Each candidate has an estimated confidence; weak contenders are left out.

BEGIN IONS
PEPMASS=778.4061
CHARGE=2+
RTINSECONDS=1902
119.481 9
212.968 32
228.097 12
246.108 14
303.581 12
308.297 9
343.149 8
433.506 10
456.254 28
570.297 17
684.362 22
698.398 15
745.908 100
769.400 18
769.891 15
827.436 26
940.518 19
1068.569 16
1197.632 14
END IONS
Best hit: TSGLEQLEKNPSPR (confident, 99%)
Modifications: none | Molecular formula: C65H110N20O24 | Calculated mass: 1554.8002 Da | Precursor error: -1.6 ppm | Bonds covered: 8 of 13 | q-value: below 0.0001 | From protein: Sulfotransferase 1B1 (SULT1B1, Q3T0Y3) | Taxon: Bos taurus | Neutral mass: 1554.798 Da
Peaks accounted for:
- 456.254: y4
- 570.297: y5
- 698.398: y6
- 827.436: y7
- 940.518: y8
- 1068.569: y9
- 684.362: y12^2+
- 246.108: b3
- 228.097: b3-18
- 769.400: prec-18^2+
- 769.891: prec-17^2+

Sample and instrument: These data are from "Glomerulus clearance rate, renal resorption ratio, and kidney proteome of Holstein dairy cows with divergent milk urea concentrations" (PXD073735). In terms of species, the sample is from Bos taurus. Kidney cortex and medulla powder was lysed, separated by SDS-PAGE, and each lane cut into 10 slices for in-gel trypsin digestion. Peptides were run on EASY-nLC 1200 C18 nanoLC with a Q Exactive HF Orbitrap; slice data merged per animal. Experimental condition: strain: German Holstein; material: kidney cortex and medulla; medium: total mixed ration, 15% crude protein. Digest: trypsin. The instrument was Q Exactive HF.